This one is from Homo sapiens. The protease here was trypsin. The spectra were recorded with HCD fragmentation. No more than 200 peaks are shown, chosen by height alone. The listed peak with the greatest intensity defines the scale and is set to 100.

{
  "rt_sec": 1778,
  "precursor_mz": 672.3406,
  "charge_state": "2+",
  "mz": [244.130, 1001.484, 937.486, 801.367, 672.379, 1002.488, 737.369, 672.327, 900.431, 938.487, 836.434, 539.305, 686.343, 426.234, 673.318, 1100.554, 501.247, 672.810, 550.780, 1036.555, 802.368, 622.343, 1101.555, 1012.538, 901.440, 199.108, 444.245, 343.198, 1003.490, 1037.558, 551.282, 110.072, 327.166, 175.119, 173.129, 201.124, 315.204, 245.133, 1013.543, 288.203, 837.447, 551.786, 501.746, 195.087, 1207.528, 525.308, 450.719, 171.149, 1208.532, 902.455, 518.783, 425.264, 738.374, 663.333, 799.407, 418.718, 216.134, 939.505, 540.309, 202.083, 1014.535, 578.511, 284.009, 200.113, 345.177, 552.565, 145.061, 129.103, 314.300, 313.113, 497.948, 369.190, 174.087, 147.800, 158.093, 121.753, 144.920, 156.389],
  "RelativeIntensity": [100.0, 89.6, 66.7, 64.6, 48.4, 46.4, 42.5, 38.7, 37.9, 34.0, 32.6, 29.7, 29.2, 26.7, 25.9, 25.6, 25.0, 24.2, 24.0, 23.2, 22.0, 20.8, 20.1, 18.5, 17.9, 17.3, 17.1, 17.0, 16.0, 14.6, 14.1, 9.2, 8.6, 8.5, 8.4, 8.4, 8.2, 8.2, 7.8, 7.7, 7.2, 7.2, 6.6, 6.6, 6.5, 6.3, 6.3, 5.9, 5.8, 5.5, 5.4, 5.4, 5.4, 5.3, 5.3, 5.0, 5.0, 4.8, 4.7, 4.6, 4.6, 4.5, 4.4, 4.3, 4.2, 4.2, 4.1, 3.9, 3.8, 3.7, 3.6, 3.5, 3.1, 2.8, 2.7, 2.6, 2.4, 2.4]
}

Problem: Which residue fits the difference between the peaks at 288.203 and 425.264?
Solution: The peaks are 137.061 apart, matching histidine (H) with residue mass 137.059.

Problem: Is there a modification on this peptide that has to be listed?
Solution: The answer is yes: oxidation on M8.

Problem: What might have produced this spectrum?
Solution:
- SGVVTVDM[+15.9949]GGHIR, probability 99%

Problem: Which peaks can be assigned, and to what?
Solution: 175.119 -> y1 | 288.203 -> y2 | 425.264 -> y3 | 539.305 -> y5 | 686.343 -> y6 | 801.367 -> y7 | 900.431 -> y8 | 450.719 -> y8 2+ | 1001.484 -> y9 | 501.247 -> y9 2+ | 1100.554 -> y10 | 550.780 -> y10 2+ | 145.061 -> b2 | 244.130 -> b3 | 343.198 -> b4 | 444.245 -> b5 | 158.093 -> y1-NH3 | 622.343 -> y6-CH4SO | 737.369 -> y7-CH4SO | 836.434 -> y8-CH4SO | 937.486 -> y9-CH4SO | 1036.555 -> y10-CH4SO | 518.783 -> y10-CH4SO 2+ | 426.234 -> b5-H2O | 525.308 -> b6-H2O | 216.134 -> a3 | 315.204 -> a4 | 663.333 -> parent-H2O 2+ | 173.129 -> int. VT-CO | 195.087 -> int. GH | 201.124 -> int. VT | 110.072 -> Imm-H | 245.133 -> b3 M+1 | 501.746 -> y9 2+ M+1 | 540.309 -> y5 M+1 | 551.282 -> y10 2+ M+1 | 551.786 -> y10 2+ M+2 | 738.374 -> y7-CH4SO M+1 | 802.368 -> y7 M+1 | 901.440 -> y8 M+1 | 938.487 -> y9-CH4SO M+1 | 1002.488 -> y9 M+1 | 1003.490 -> y9 M+2 | 1037.558 -> y10-CH4SO M+1 | 1101.555 -> y10 M+1